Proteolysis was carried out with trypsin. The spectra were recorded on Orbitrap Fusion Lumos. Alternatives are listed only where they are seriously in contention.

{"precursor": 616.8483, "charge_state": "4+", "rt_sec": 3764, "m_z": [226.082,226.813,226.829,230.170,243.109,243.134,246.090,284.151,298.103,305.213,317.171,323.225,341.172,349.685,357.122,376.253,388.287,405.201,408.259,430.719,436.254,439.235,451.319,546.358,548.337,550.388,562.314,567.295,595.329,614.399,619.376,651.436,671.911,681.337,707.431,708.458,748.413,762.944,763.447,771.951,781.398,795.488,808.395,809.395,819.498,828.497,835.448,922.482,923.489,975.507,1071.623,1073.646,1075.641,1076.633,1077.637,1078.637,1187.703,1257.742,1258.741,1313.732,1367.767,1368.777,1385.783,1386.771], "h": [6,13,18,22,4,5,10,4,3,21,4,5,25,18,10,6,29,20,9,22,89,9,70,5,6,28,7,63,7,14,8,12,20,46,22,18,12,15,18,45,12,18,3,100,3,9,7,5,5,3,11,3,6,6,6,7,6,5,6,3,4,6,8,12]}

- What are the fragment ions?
  243.11 (NQ internal); 243.13 (IE internal); 246.09 (MN internal); 305.21 (cleaved tag); 408.26 (a1); 436.25 (b1); 451.32 (y1); 548.34 (DK(+304.21) internal); 550.39 (y2); 567.30 (b2); 614.40 (y6++); 619.38 (ADK(+304.21) internal); 651.44 (y3); 671.91 (y7++); 681.34 (b3); 707.43 (y8++); 708.46 (y4); 748.41 (EADK(+304.21) internal); 762.94 (y9-H2O++); 763.45 (y9-H2O++ iso1); 771.95 (y9++); 781.40 (a4); 795.49 (y5); 809.40 (b4); 828.50 (y10++); 835.45 (b9++); 922.48 (b5); 923.49 (b5 iso1)

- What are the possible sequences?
  (+304.21)-MMNQIEADK(+304.21)SGTVK(+304.21)
Confidence: 99%

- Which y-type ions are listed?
  y1, y2, y3, y4, y5, y6, y7, y8, y9 and y10.